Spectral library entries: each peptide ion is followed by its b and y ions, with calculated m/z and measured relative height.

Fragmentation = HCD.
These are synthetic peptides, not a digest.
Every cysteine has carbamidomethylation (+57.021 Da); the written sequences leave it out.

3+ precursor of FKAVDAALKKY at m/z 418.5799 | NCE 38
	182.081=21 [y1]
	276.171=23 [b2]
	281.155=4 [b5(2+)]
	310.176=100 [y2]
	311.700=11 [y5(2+)]
	316.674=2 [b6(2+)]
	347.208=23 [b3]
	347.218=23 [y6(2+)]
	404.732=9 [y7(2+)]
	438.271=56 [y3]
	446.276=7 [b4]
	454.266=6 [y8(2+)]
	489.785=4 [y9(2+)]
	551.355=23 [y4]
	553.832=2 [y10(2+)]
	561.303=13 [b5]
	622.392=18 [y5]
	632.340=7 [b6]
	693.429=13 [y6]
	703.377=2 [b7]
	808.456=23 [y7]
	907.525=3 [y8]
	978.562=2 [y9]

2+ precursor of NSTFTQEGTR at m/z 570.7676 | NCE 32
	175.119=7 [y1]
	202.082=34 [b2]
	276.167=3 [y2]
	295.648=1 [y5(2+)]
	303.130=6 [b3]
	333.188=24 [y3]
	346.172=2 [y6(2+)]
	419.706=4 [y7(2+)]
	450.198=1 [b4]
	462.231=24 [y4]
	551.246=1 [b5]
	590.289=33 [y5]
	691.337=97 [y6]
	838.405=100 [y7]
	939.453=66 [y8]
	1026.485=6 [y9]

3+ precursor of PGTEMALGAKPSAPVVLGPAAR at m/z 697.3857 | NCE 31
	155.081=38 [b2]
	175.119=25 [y1]
	207.627=5 [y4(2+)]
	256.129=38 [b3]
	385.172=37 [b4]
	414.246=25 [y4]
	440.274=27 [y9(2+)]
	471.267=100 [y5]
	475.793=6 [y10(2+)]
	516.212=20 [b5]
	527.273=17 [b11(2+)]
	567.835=27 [y12(2+)]
	584.352=67 [y6]
	587.249=22 [b6]
	631.883=12 [y13(2+)]
	654.834=6 [b14(2+)]
	683.420=66 [y7]
	695.912=15 [y15(2+)]
	700.333=32 [b7]
	704.369=15 [b15(2+)]
	752.454=17 [y16(2+)]
	753.903=10 [b16(2+)]
	757.355=11 [b8]
	782.488=18 [y8]
	787.972=25 [y17(2+)]
	828.392=21 [b9]
	853.493=20 [y18(2+)]
	879.541=91 [y9]
	950.578=10 [y10]
	968.538=12 [y20(2+)]
	997.049=34 [y21(2+)]
	1134.663=72 [y12]
	1211.609=14 [b13]

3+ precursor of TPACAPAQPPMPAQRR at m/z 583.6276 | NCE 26
	199.108=15 [b2]
	270.145=13 [b3]
	430.175=6 [b4]
	476.761=8 [y8(2+)]
	501.213=13 [b5]
	624.835=100 [y11(2+)]
	660.354=59 [y12(2+)]
	740.369=73 [y13(2+)]
	775.888=76 [y14(2+)]
	824.414=9 [y15(2+)]

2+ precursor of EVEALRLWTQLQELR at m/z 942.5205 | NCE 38
	175.119=80 [y1]
	229.118=34 [b2]
	288.203=100 [y2]
	358.161=28 [b3]
	417.246=8 [y3]
	429.198=19 [b4]
	542.282=6 [b5]
	545.304=12 [y4]
	549.801=2 [b9(2+)]
	613.830=2 [b10(2+)]
	658.388=13 [y5]
	670.372=5 [b11(2+)]
	671.883=6 [y10(2+)]
	698.383=20 [b6]
	728.425=4 [y11(2+)]
	734.401=2 [b12(2+)]
	763.944=41 [y12(2+)]
	786.447=13 [y6]
	798.923=2 [b13(2+)]
	811.467=8 [b7]
	828.465=3 [y13(2+)]
	877.999=26 [y14(2+)]
	887.495=36 [y7]
	997.547=13 [b8]
	1073.574=43 [y8]
	1098.594=9 [b9]
	1186.658=43 [y9]
	1226.653=19 [b10]
	1339.737=12 [b11]
	1342.759=1 [y10]
	1467.795=9 [b12]
	1596.838=24 [b13]

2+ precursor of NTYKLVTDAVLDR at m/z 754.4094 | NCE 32
	175.119=33 [y1]
	216.098=31 [b2]
	290.146=4 [y2]
	379.161=15 [b3]
	403.230=5 [y3]
	502.298=3 [y4]
	507.256=6 [b4]
	565.332=18 [y10(2+)]
	573.336=31 [y5]
	620.340=23 [b5]
	646.864=11 [y11(2+)]
	688.362=17 [y6]
	697.388=4 [y12(2+)]
	719.409=10 [b6]
	789.410=56 [y7]
	820.456=1 [b7]
	888.479=85 [y8]
	1001.563=100 [y9]
	1006.520=1 [b9]
	1129.658=37 [y10]
	1292.721=12 [y11]

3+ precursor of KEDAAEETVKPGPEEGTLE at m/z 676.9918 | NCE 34
	148.060=100 [y1]
	258.145=6 [b2]
	261.145=56 [y2]
	362.192=2 [y3]
	373.172=11 [b3]
	419.214=3 [y4]
	444.209=10 [b4]
	515.246=17 [b5]
	548.256=5 [y5]
	628.312=9 [b12(2+)]
	644.289=21 [b6]
	741.360=20 [b14(2+)]
	773.331=19 [b7]
	774.352=7 [y7]
	805.881=16 [b15(2+)]
	834.392=18 [b16(2+)]
	884.915=21 [b17(2+)]
	928.426=15 [y9]
	973.447=27 [b9]
	1101.542=6 [b10]

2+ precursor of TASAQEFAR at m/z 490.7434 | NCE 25
	173.092=60 [b2]
	175.119=4 [y1]
	246.156=5 [y2]
	260.124=10 [b3]
	325.666=9 [y5(2+)]
	331.161=2 [b4]
	361.185=3 [y6(2+)]
	393.224=11 [y3]
	404.701=12 [y7(2+)]
	440.220=5 [y8(2+)]
	459.220=2 [b5]
	522.267=22 [y4]
	588.262=1 [b6]
	650.326=30 [y5]
	721.363=22 [y6]
	735.331=1 [b7]
	806.368=1 [b8]
	808.395=100 [y7]
	879.432=5 [y8]

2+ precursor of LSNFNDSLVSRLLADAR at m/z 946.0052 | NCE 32
	175.119=8 [y1]
	246.156=100 [y2]
	315.166=2 [b3]
	361.183=2 [y3]
	432.220=1 [y4]
	545.304=2 [y5]
	600.857=39 [y11(2+)]
	658.388=3 [y6]
	691.305=1 [b6]
	788.926=1 [y14(2+)]
	845.947=1 [y15(2+)]
	889.463=1 [y16(2+)]
	1233.622=1 [b11]
	1645.854=26 [b15]

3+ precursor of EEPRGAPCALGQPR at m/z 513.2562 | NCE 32
	175.119=3 [y1]
	200.619=1 [y3(2+)]
	259.092=7 [b2]
	272.172=13 [y2]
	285.672=5 [y5(2+)]
	320.656=2 [b6(2+)]
	369.182=3 [b7(2+)]
	400.230=6 [y3]
	449.198=5 [b8(2+)]
	449.732=10 [y8(2+)]
	457.252=100 [y4]
	484.716=4 [b9(2+)]
	512.246=1 [b4]
	513.761=3 [y10(2+)]
	541.258=1 [b10(2+)]
	569.268=1 [b5]
	570.336=57 [y5]
	591.812=2 [y11(2+)]
	640.338=73 [y12(2+)]
	641.373=50 [y6]
	682.325=2 [b13(2+)]
	704.859=2 [y13(2+)]
	801.404=13 [y7]
	897.388=5 [b8]
	898.456=4 [y8]
	968.425=13 [b9]
	1026.515=1 [y10]
	1081.510=1 [b10]
	1138.531=1 [b11]

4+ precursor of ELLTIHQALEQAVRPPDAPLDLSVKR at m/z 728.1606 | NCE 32
	175.119=44 [y1]
	243.134=100 [b2]
	245.161=8 [y4(2+)]
	301.703=31 [y5(2+)]
	303.214=9 [y2]
	356.218=12 [b3]
	359.216=18 [y6(2+)]
	402.282=11 [y3]
	453.756=19 [b8(2+)]
	457.266=13 [b4]
	464.285=67 [y8(2+)]
	489.314=54 [y4]
	499.803=13 [y9(2+)]
	510.298=9 [b9(2+)]
	574.819=7 [b10(2+)]
	602.398=40 [y5]
	631.018=6 [y17(3+)]
	638.848=8 [b11(2+)]
	654.370=13 [y12(2+)]
	674.367=8 [b12(2+)]
	717.425=85 [y6]
	723.901=17 [b13(2+)]
	732.420=13 [y13(2+)]
	735.078=6 [y20(3+)]
	780.764=75 [y21(3+)]
	781.954=19 [y14(2+)]
	801.952=18 [b14(2+)]
	817.473=42 [y15(2+)]
	818.459=23 [y22(3+)]
	830.509=27 [y7]
	835.467=18 [b7]
	852.142=19 [y23(3+)]
	881.502=45 [y16(2+)]
	889.836=62 [y24(3+)]
	906.504=26 [b8]
	927.531=24 [y25(3+)]
	946.023=28 [y17(2+)]
	956.518=25 [b17(2+)]
	992.037=90 [b18(2+)]
	1002.565=13 [y18(2+)]
	1019.588=16 [b9]
	1038.084=15 [y19(2+)]
	1102.113=13 [y20(2+)]
	1148.631=13 [b10]
	1154.618=13 [b21(2+)]

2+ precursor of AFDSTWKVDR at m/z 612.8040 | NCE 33
	175.119=54 [y1]
	219.113=40 [b2]
	290.146=17 [y2]
	334.140=33 [b3]
	352.198=7 [y5(2+)]
	389.214=35 [y3]
	402.722=10 [y6(2+)]
	421.172=5 [b4]
	446.238=45 [y7(2+)]
	503.751=51 [y8(2+)]
	517.309=53 [y4]
	522.219=3 [b5]
	577.285=48 [y9(2+)]
	703.389=67 [y5]
	708.299=1 [b6]
	804.436=39 [y6]
	836.394=1 [b7]
	891.468=52 [y7]
	935.462=3 [b8]
	1006.495=100 [y8]
	1050.489=7 [b9]
	1153.564=5 [y9]

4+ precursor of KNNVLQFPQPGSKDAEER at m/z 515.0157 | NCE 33
	175.119=15 [y1]
	228.632=1 [b4(2+)]
	243.145=3 [b2]
	285.174=5 [b5(2+)]
	304.162=16 [y2]
	330.161=2 [y9(3+)]
	349.203=3 [b6(2+)]
	357.188=9 [b3]
	374.185=2 [y6(2+)]
	405.198=15 [y11(3+)]
	417.701=2 [y7(2+)]
	422.737=2 [b7(2+)]
	433.204=2 [y3]
	446.212=8 [y8(2+)]
	454.221=2 [y12(3+)]
	456.257=41 [b4]
	480.265=1 [b13(3+)]
	494.738=100 [y9(2+)]
	504.241=14 [y4]
	535.293=3 [b9(2+)]
	558.768=3 [y10(2+)]
	569.341=25 [b5]
	607.294=41 [y11(2+)]
	619.268=11 [y5]
	680.828=16 [y12(2+)]
	697.399=21 [b6]
	744.857=2 [y13(2+)]
	747.363=3 [y6]
	801.400=1 [y14(2+)]
	834.395=3 [y7]
	844.468=4 [b7]
	891.417=6 [y8]
	988.469=42 [y9]
	1116.528=2 [y10]
	1213.581=2 [y11]

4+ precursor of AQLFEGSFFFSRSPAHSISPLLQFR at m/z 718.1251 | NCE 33
	175.119=11 [y1]
	200.103=100 [b2]
	313.187=24 [b3]
	387.237=4 [y6(2+)]
	450.246=2 [y3]
	460.255=3 [b4]
	563.330=4 [y4]
	599.341=9 [y10(2+)]
	646.320=2 [b6]
	683.385=3 [y12(2+)]
	742.060=4 [y19(3+)]
	761.067=10 [y20(3+)]
	773.467=30 [y6]
	804.082=19 [y21(3+)]
	848.468=9 [y15(2+)]
	853.104=21 [y22(3+)]
	860.499=41 [y7]
	890.799=20 [y23(3+)]
	922.002=14 [y16(2+)]
	973.583=17 [y8]
	995.536=13 [y17(2+)]
	1060.615=26 [y9]
	1069.071=9 [y18(2+)]
	1112.587=3 [y19(2+)]
	1141.097=16 [y20(2+)]
	1197.674=4 [y10]
	1205.619=14 [y21(2+)]